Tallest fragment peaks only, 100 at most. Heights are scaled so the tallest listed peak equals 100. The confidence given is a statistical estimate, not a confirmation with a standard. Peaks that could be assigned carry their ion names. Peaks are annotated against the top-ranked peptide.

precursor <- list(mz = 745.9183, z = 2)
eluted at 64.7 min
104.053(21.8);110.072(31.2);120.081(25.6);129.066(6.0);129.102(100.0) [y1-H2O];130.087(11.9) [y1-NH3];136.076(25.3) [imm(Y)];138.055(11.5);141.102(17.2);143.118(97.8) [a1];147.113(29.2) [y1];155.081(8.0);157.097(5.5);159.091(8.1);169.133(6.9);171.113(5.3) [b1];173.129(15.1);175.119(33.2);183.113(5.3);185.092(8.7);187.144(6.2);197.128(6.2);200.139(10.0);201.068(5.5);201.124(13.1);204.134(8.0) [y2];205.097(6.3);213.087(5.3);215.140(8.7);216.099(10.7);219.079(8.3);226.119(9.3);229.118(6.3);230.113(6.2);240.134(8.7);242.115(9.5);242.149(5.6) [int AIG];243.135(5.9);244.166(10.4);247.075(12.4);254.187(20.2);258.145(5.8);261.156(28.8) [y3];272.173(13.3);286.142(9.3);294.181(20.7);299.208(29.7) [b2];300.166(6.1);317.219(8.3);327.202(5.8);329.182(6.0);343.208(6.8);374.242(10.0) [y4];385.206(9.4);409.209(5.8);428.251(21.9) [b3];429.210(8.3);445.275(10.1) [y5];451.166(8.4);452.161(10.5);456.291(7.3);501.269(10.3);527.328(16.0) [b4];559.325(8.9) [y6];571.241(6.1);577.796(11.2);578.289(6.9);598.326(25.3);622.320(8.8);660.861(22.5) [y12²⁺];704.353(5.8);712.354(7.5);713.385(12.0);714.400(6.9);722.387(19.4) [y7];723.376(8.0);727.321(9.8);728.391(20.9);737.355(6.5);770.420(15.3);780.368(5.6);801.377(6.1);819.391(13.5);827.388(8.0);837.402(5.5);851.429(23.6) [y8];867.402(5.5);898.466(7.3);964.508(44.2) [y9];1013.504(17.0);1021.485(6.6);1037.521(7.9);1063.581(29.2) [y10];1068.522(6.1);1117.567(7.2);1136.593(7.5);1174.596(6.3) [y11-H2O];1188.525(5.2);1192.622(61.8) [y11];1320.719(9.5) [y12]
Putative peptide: (+57.02)-LKEVLEYNAIGGK (0.90)
PTMs: carbamidomethylation on the N-terminus | Precursor mass error: +5.4 ppm | Explained intensity: 45% | Bonds covered: 12 of 12 | Source protein: Farnesyl pyrophosphate synthase (FDPS, P14324) | Protein's organism: Homo sapiens | Neutral mass: 1489.822 Da | Order not shown by the fragments: none

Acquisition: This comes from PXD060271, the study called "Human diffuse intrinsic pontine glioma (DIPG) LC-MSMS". This one is from Homo sapiens. Protease: trypsin. Acquisition details: instrument Q Exactive HF, fragmentation HCD.